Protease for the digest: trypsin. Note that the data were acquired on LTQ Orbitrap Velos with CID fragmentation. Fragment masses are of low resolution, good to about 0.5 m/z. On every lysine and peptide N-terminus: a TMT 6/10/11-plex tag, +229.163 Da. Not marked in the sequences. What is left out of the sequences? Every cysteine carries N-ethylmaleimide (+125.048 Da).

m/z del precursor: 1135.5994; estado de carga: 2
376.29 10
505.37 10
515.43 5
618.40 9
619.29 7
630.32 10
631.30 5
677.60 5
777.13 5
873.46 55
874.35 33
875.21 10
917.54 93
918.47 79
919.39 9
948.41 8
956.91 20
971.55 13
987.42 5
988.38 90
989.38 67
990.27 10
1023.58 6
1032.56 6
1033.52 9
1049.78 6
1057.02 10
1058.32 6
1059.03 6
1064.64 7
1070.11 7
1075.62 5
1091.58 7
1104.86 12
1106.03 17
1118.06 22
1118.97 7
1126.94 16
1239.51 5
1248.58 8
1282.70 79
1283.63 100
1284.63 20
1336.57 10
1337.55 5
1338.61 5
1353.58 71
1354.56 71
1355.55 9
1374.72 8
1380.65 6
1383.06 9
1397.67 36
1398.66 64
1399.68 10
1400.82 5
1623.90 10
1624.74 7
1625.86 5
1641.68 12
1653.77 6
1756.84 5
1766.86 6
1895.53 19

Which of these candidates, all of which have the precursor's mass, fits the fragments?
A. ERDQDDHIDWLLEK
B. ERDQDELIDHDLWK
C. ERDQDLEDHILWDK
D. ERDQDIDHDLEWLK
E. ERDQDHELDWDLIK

ERDQDDHIDWLLEK, option A.

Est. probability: 0.99
What each peak is:
y1 376.29
y2 505.37
y3 618.40
y5 917.54
y6 1032.56
y8 1282.70
y9 1397.67
y13++ 956.91
b2 515.43
b3 630.32
b5 873.46
b6 988.38
b9 1353.58
y9-NH3 1380.65
b9-NH3 1336.57
b3 isotope 631.30
b5 isotope 874.35
b6 isotope 989.38
b9-NH3 isotope 1337.55
b9 isotope 1354.56